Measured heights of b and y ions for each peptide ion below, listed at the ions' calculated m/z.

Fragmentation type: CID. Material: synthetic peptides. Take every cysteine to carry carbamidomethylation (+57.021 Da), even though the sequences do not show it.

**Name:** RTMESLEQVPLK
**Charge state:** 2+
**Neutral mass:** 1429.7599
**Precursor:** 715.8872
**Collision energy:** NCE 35
258.16[1] b2,
260.20[3] y2,
357.21[49] y6^2,
357.25[49] y3,
359.68[1] b6^2,
389.20[1] b3,
413.76[1] y7^2,
424.20[2] b7^2,
456.32[4] y4,
457.27[1] y8^2,
488.23[2] b8^2,
518.24[8] b4,
521.79[1] y9^2,
537.77[3] b9^2,
584.38[6] y5,
586.29[1] b10^2,
587.31[2] y10^2,
605.27[3] b5,
637.84[1] y11^2,
642.83[1] b11^2,
718.36[2] b6,
826.50[1] y7,
847.40[16] b7,
913.54[6] y8,
975.46[21] b8,
1042.58[1] y9,
1074.52[100] b9,
1171.58[1] b10,
1173.62[1] y10,
1274.67[2] y11,
1284.66[11] b11
END

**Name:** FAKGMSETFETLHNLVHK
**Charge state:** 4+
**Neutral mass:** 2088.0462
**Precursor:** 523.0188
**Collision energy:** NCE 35
166.11[1] y4^3,
174.11[1] b3^2,
192.12[1] y3^2,
204.13[1] y5^3,
219.11[5] b2,
249.81[1] y6^3,
268.14[1] b5^2,
284.17[2] y2,
305.69[1] y5^2,
311.65[2] b6^2,
321.19[1] y8^3,
347.21[3] b3,
364.20[1] y9^3,
374.22[6] y6^2,
376.18[18] b7^2,
383.24[3] y3,
404.23[6] b4,
413.23[24] y10^3,
426.70[20] b8^2,
430.76[7] y7^2,
446.91[22] y11^3,
481.28[22] y8^2,
489.92[1] y12^3,
496.32[4] y4,
500.23[6] b9^2,
531.92[1] b14^3,
535.27[9] b5,
545.80[36] y9^2,
562.62[1] y14^3,
564.76[3] b10^2,
581.62[2] y15^3,
602.63[1] b16^3,
610.37[18] y5,
615.28[4] b11^2,
619.34[100] y10^2,
622.30[9] b6,
624.32[6] y16^3,
648.00[26] y17^3,
648.32[26] b17^3,
669.86[95] y11^2,
734.38[11] y12^2,
740.35[1] b13^2,
747.43[2] y6,
751.34[17] b7,
777.90[7] y13^2,
797.37[1] b14^2,
843.42[1] y14^2,
852.39[8] b8,
860.51[1] y7,
903.45[1] b16^2,
961.56[1] y8,
999.46[1] b9,
1090.60[1] y9,
1128.50[1] b10,
1237.67[1] y10
END

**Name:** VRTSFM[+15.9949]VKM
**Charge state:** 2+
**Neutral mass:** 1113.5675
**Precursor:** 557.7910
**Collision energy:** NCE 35
256.18[2] b2,
262.63[1] y4^2,
278.15[14] y2,
296.17[1] b5^2,
336.17[1] y5^2,
357.22[2] b3,
369.68[9] b6^2,
377.22[4] y3,
379.68[1] y6^2,
419.22[2] b7^2,
430.21[1] y7^2,
444.26[9] b4,
483.27[11] b8^2,
508.26[7] y8^2,
524.26[4] y4,
591.32[8] b5,
671.33[1] y5,
738.36[39] b6,
758.36[1] y6,
837.43[100] b7,
859.41[4] y7,
965.52[7] b8,
1015.51[1] y8
END

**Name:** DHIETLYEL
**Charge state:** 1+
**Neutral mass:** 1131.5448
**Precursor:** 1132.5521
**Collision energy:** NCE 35
366.18[4] b3,
424.21[1] y3,
495.22[7] b4,
537.29[1] y4,
596.27[10] b5,
638.34[1] y5,
709.35[32] b6,
767.38[2] y6,
872.41[66] b7,
880.47[3] y7,
1001.46[100] b8,
1017.53[59] y8
END

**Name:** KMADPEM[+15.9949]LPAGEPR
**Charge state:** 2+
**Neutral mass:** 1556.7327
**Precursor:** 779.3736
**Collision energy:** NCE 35
260.14[1] b2,
272.17[16] y2,
331.18[2] b3,
370.21[3] y7^2,
401.21[1] y3,
410.17[1] b7^2,
446.21[53] b4,
458.24[2] y4,
466.71[1] b8^2,
508.25[1] y9^2,
515.24[1] b9^2,
529.27[1] y5,
543.26[1] b5,
556.77[4] y10^2,
579.27[1] b11^2,
614.29[2] y11^2,
626.33[24] y6,
643.79[1] b12^2,
672.30[5] b6,
692.32[2] b13^2,
715.33[9] y13^2,
739.41[8] y7,
819.34[2] b7,
886.45[5] y8,
932.42[7] b8,
1015.49[2] y9,
1029.47[1] b9,
1100.51[1] b10,
1112.54[100] y10,
1157.53[1] b11,
1227.57[6] y11,
1286.58[17] b12,
1298.60[9] y12,
1383.63[1] b13,
1429.65[4] y13
END

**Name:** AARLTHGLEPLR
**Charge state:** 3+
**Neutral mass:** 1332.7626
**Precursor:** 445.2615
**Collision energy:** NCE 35
143.08[5] b2,
144.61[1] y2^2,
150.09[1] b3^2,
175.12[10] y1,
193.13[2] y3^2,
206.64[1] b4^2,
257.16[1] b5^2,
257.65[1] y4^2,
288.20[2] y2,
299.18[4] b3,
314.19[1] y5^2,
325.69[71] b6^2,
342.71[2] y6^2,
354.20[92] b7^2,
385.26[73] y3,
410.74[40] b8^2,
411.24[45] y7^2,
461.76[6] y8^2,
475.26[85] b9^2,
513.31[21] b5,
514.30[63] y4,
518.30[3] y9^2,
523.79[9] b10^2,
580.33[6] b11^2,
596.35[4] y10^2,
627.38[29] y5,
631.87[2] y11^2,
650.37[21] b6,
684.40[100] y6,
707.39[6] b7,
820.48[1] b8,
821.46[2] y7,
922.51[1] y8,
949.52[2] b9,
1046.57[1] b10
END